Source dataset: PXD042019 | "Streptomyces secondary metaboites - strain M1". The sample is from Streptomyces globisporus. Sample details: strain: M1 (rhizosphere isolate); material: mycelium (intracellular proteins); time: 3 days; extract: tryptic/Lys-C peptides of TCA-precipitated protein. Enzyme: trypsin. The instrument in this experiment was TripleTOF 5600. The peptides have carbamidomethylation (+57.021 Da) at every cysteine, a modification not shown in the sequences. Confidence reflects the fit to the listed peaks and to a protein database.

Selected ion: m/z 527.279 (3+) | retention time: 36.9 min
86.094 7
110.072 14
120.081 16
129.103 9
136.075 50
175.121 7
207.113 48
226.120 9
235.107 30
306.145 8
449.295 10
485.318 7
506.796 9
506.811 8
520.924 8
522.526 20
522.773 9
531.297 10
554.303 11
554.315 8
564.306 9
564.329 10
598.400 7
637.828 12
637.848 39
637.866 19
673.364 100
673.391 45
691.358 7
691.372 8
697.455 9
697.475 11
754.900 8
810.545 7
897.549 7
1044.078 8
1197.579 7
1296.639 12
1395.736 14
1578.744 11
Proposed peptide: AYAFDDIAVVPSRR (99%)
Modifications: none | Chemical formula: C71H110N20O21 | Measured neutral mass: 1578.815 Da
Marked peaks: 175.121: y1, 897.549: y8, 506.796: y9++, 564.306: y10++, 637.848: y11++, 673.364: y12++, 754.900: y13++, 235.107: b2, 306.145: b3, 207.113: a2, 86.094: imm. L/I, 120.081: imm. F, 136.075: imm. Y